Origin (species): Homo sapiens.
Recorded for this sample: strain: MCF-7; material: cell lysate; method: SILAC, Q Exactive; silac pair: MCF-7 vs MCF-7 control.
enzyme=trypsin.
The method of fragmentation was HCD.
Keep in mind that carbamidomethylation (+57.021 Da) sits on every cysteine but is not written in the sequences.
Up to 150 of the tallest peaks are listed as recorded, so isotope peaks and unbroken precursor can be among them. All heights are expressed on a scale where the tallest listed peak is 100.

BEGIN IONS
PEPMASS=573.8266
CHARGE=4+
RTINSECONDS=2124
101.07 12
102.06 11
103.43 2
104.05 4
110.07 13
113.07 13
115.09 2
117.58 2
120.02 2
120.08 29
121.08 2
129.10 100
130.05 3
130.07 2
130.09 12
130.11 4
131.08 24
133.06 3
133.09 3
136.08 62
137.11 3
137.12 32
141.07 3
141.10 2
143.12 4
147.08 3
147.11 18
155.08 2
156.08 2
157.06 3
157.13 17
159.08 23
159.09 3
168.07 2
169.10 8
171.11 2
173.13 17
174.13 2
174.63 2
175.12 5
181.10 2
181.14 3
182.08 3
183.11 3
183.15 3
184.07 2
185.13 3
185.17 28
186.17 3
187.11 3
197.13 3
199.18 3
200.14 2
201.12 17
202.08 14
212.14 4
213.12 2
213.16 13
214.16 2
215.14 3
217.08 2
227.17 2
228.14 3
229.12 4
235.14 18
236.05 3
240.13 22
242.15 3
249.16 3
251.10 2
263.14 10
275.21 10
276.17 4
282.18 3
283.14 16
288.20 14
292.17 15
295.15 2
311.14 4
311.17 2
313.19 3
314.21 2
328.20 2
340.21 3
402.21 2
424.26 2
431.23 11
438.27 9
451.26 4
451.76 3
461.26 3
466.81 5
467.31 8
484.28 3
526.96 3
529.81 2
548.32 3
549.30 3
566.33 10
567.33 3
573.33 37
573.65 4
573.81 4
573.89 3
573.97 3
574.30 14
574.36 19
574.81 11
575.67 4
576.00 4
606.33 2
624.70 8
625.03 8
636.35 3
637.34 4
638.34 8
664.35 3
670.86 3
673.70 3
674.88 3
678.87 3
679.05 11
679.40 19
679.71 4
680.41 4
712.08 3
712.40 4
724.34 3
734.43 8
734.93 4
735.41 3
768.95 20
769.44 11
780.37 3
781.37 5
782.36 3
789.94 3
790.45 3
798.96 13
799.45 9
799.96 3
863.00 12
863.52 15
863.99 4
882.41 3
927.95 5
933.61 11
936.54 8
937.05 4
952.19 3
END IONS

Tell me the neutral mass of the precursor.
A neutral mass of 2291.277 Da follows from (m/z − 1.00728) × 4.

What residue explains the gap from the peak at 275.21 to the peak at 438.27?
Measured gap 163.06 versus residue mass 163.06: a match to tyrosine (Y).

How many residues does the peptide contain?
Residues: 19.

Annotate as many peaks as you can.
147.11 = y1 | 275.21 = y2 | 438.27 = y3 | 566.33 = y4 | 679.40 = y5 | 340.21 = y5++ | 863.52 = y7 | 734.43 = y12++ | 798.96 = y13++ | 863.00 = y14++ | 575.67 = y14+++ | 936.54 = y15++ | 624.70 = y15+++ | 679.05 = y16+++ | 712.08 = y17+++ | 159.08 = b2 | 863.99 = b15++ | 129.10 = y1-H2O | 130.09 = y1-NH3 | 549.30 = y4-NH3 | 789.94 = y13-H2O++ | 141.07 = b2-H2O | 240.13 = b3-H2O | 131.08 = a2 | 313.19 = internal QAL | 101.07 = imm Q | 102.06 = imm E | 120.08 = imm F | 136.08 = imm Y | 121.08 = imm F isotope | 567.33 = y4 isotope | 625.03 = y15+++ isotope | 680.41 = y5 isotope | 734.93 = y12++ isotope | 790.45 = y13-H2O++ isotope | 799.45 = y13++ isotope | 799.96 = y13++ 2nd isotope

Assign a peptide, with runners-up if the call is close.
1. GTVYFKEGKYKQALLQYKK - 0.99

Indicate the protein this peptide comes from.
Peptidyl-prolyl cis-trans isomerase FKBP4 (FKBP4, Q02790), residues 277 to 295.